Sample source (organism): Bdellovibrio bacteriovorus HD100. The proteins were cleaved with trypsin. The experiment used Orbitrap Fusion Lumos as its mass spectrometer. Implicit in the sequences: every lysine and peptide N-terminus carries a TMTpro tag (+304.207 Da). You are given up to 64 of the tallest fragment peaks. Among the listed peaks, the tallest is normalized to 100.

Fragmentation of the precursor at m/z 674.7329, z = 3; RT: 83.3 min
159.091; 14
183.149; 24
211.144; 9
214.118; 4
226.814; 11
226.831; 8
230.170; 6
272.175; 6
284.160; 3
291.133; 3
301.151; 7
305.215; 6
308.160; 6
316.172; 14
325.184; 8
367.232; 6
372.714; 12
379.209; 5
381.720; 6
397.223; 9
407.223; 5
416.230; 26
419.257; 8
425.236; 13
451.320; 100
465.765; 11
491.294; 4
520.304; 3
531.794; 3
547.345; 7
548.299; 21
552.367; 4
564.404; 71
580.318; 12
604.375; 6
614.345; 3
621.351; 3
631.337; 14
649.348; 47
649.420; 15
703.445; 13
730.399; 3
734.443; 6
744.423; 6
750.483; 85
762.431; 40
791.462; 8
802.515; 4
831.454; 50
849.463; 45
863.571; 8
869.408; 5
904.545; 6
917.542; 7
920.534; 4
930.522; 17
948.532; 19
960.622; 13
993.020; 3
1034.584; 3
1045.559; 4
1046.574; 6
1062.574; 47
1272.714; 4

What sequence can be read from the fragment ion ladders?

Taking the precursor at m/z 674.7329 with its charge of 3+, we get a neutral mass of 2021.177 Da.

y ions: C-terminus first, starting mass water plus a proton (19.018):
y1 451.320: +432.302 = K(+304.21)
y2 564.404: +113.084 = L/I
y3 750.483: +186.079 = W
y4 863.571: +113.088 = L/I
y5 960.622: +97.051 = P
From the last y ion to the intact peptide (MH+): 1061.56 = residues not identified by this step

Reading from the N-terminal end, the b series starts at a proton (1.007):
b1 419.257: +418.250 = N with the terminal +304.21
b2 548.299: +129.042 = E
b3 649.348: +101.049 = T
b4 762.431: +113.083 = L/I
b5 849.463: +87.032 = S
b6 948.532: +99.069 = V
b7 1062.574: +114.042 = N
b9 1272.714: +210.140 = a gap consistent with L/I + P
Remaining mass between the last b ion and MH+ - H2O: 731.46 = residues not identified by this step

The peptide matched here is NETLSVNPIWIK; its mass is calculated as 2021.181 Da. Note that the steps do not separate L from I.

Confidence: very strong
Fragment assignments: 159.091 (immonium W), 183.149 (internal-PI-CO), 211.144 (internal-PI), 214.118 (internal-VN), 301.151 (internal-SVN), 305.215 (tag ion), 325.184 (internal-NPI), 367.232 (y3-NH3^2), 397.223 (internal-PIW), 419.257 (b1), 451.320 (y1), 520.304 (a2), 548.299 (b2), 564.404 (y2), 621.351 (a3), 631.337 (b3-H2O), 649.348 (b3), 744.423 (b4-H2O), 750.483 (y3), 762.431 (b4), 831.454 (b5-H2O), 849.463 (b5), 863.571 (y4), 920.534 (a6), 930.522 (b6-H2O), 948.532 (b6), 960.622 (y5), 1034.584 (a7), 1062.574 (b7), 1272.714 (b9)
Looks chimeric with: WLVVDEVTQPTK (3+, m/z 675.06): 552.367 (y2), 604.375 (b2), 649.420 (y3), 703.445 (b3), 802.515 (b4), 917.542 (b5)